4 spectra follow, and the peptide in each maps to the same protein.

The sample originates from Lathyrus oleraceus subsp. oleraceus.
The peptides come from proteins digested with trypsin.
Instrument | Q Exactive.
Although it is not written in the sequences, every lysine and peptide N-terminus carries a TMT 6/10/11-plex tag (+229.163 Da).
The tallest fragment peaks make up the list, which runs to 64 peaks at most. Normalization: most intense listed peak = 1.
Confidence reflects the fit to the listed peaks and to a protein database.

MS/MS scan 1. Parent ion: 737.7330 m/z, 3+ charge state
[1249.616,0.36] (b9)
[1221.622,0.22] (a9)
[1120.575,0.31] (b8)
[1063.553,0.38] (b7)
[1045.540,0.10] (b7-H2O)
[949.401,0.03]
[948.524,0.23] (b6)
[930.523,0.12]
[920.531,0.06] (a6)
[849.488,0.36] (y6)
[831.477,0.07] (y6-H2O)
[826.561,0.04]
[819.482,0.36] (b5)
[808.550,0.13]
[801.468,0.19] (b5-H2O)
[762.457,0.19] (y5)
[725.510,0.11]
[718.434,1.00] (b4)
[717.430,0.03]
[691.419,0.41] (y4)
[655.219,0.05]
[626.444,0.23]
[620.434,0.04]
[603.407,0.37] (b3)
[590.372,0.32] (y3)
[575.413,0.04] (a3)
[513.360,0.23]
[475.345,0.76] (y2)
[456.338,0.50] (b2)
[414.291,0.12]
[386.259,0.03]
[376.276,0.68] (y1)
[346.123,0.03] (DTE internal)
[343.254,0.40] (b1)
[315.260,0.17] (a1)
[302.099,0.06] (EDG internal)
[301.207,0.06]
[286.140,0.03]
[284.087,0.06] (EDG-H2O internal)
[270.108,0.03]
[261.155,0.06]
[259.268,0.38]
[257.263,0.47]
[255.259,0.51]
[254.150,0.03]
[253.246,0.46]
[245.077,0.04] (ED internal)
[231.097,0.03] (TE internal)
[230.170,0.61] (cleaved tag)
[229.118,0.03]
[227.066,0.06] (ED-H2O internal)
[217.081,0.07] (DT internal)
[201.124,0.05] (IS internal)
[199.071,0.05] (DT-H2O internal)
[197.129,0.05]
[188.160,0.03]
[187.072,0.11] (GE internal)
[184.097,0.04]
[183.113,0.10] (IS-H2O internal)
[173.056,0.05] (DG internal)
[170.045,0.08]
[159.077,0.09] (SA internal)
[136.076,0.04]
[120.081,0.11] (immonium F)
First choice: ILFDTEDGEISATN(deam)VK (prob. 99%)

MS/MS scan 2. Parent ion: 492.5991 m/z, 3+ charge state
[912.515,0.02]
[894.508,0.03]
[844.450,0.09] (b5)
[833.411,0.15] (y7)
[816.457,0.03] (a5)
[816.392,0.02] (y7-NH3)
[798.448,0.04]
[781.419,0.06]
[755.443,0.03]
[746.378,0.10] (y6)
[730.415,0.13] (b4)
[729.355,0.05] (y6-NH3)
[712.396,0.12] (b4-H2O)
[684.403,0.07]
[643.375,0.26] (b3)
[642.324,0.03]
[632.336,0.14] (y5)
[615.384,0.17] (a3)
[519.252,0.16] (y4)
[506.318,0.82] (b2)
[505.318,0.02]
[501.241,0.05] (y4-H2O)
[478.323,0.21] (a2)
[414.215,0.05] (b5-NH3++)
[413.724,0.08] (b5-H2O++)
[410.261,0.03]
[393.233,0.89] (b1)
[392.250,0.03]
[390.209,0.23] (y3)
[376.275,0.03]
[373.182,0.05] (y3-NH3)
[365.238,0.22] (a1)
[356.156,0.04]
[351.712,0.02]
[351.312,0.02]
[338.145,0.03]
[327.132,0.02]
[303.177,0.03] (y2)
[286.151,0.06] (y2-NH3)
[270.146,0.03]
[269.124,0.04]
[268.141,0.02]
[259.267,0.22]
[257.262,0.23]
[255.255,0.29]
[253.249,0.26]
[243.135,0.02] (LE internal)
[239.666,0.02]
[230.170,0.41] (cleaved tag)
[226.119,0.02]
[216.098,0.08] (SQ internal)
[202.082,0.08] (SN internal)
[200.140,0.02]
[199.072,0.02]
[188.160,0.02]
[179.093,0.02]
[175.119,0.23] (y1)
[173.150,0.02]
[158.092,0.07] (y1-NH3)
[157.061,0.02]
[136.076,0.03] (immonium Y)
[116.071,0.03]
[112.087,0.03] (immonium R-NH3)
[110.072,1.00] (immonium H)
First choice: YIHSNLESQR (prob. 99%)

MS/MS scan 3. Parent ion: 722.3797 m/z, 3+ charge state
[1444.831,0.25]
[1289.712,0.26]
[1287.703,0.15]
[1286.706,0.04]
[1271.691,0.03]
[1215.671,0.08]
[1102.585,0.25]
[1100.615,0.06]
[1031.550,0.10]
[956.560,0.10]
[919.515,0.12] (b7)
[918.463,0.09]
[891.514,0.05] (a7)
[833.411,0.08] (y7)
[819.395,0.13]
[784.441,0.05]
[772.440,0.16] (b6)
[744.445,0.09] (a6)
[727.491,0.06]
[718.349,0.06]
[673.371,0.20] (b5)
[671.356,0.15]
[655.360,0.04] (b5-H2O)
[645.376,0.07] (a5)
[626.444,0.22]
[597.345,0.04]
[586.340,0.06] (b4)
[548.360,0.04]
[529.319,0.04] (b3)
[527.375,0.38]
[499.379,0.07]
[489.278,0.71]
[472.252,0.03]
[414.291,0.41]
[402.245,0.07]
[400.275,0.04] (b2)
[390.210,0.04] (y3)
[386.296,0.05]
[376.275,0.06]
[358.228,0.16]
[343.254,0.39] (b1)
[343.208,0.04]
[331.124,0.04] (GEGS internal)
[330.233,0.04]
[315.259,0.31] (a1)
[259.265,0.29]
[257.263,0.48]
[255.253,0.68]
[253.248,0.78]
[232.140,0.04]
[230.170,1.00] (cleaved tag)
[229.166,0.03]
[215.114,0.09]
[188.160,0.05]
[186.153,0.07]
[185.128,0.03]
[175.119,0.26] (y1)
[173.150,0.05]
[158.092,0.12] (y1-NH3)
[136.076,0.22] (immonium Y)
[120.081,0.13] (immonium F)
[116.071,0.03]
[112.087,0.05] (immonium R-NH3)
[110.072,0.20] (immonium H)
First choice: LGEGSVFYIHSNLESQR (prob. 99%)

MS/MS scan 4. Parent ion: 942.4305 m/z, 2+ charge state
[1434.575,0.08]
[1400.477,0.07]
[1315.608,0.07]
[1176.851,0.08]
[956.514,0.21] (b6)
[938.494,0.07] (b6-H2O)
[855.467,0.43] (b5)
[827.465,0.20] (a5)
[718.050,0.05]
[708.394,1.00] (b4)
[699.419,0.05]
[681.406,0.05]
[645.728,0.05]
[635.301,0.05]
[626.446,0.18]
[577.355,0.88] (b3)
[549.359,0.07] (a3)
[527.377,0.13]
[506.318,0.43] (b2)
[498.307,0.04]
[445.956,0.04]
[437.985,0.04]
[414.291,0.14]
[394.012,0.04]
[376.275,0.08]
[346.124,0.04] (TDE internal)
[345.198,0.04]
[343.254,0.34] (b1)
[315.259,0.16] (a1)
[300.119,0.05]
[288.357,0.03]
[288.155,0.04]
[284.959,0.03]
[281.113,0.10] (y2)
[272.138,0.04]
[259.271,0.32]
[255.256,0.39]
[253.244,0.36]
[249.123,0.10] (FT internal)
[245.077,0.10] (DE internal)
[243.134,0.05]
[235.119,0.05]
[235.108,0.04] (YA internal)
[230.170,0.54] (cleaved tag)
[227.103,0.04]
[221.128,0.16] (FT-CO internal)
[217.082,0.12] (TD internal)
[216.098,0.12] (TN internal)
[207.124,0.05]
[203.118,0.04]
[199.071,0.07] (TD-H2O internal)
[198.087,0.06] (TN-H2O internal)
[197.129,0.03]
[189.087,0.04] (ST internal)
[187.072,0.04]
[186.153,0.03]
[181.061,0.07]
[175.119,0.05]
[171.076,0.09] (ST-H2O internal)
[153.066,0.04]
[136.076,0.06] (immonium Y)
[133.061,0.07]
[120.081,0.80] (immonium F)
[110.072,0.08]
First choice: IYAMFTNTDESTFD (prob. 99%)

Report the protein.
Cupin type-1 domain-containing protein (KIW84_024656, A0A9D5BCZ9, Pisum sativum).

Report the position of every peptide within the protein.
ILFDTEDGEISATNVK (54-69), LGEGSVFYIHSNLESQR (131-147), YIHSNLESQR (138-147), IYAMFTNTDESTFD (152-165).

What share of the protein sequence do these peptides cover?
Sequence coverage is 6% (47 of 822 residues).